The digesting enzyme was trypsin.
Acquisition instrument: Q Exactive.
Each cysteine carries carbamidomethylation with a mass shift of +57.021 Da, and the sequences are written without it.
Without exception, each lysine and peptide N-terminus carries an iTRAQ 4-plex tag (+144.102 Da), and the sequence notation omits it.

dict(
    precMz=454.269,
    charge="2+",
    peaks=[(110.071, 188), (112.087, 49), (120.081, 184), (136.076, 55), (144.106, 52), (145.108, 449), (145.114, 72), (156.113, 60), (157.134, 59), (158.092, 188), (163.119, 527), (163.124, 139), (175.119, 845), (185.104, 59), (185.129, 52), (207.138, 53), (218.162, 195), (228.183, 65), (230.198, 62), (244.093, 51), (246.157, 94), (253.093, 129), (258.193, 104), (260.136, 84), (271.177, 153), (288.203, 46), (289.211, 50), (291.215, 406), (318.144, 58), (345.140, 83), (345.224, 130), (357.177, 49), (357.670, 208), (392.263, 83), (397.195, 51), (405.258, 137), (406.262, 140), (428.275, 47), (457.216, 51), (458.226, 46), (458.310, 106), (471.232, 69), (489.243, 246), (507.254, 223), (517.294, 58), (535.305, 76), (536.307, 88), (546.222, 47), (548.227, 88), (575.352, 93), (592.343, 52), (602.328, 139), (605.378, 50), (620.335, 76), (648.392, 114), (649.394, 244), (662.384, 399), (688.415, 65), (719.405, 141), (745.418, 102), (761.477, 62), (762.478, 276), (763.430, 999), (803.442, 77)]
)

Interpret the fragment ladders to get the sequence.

Since the precursor at m/z 454.269 has charge 2+, its neutral mass is 906.523 Da.

y series, read from the C-terminus, beginning at water plus a proton (19.018):
y1 175.119: +156.101 = R
y2 288.203: +113.084 = L/I
y ion 575.352: +287.149 = a gap that may be M + R (this step gives no order)
y ion 662.384: +87.032 = S
Whole peptide (MH+) minus the last y ion: 245.15 = T with the terminal +144.10

b fragments, read from the N-terminus, starting with one proton (1.007):
b1 246.157: +245.150 = T with the terminal +144.10
b ion 507.254: +261.097 = a gap that may be C(+57.02) + T, or F + N, or M(+15.99) + N (this step gives no order)
b ion 620.335: +113.081 = L/I
Between the last b ion and the whole peptide (MH+ - H2O): 269.19 = a gap that may be L/I + R (this step gives no order)

Between the cleavages of b 507.254 and y 575.352, by the precursor mass: 174.07 = perhaps S + S

These singly charged ions give only part of the sequence: TS[gap 174.07]LLR. Leu and Ile weigh the same, so both are written L.

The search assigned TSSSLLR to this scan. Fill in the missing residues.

SS accounts for the 174.07 gap (calc. 174.064).
The whole peptide comes to 906.526 Da, against 906.523 measured.

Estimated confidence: 0.98
Annotated peaks: 112.087 immonium R-NH3, 145.108 intact tag, 158.092 y1-NH3, 175.119 y1, 218.162 a1, 246.157 b1, 271.177 y2-NH3, 288.203 y2, 489.243 b4-H2O, 507.254 b4, 575.352 y5, 592.343 a5, 602.328 b5-H2O, 620.335 b5, 662.384 y6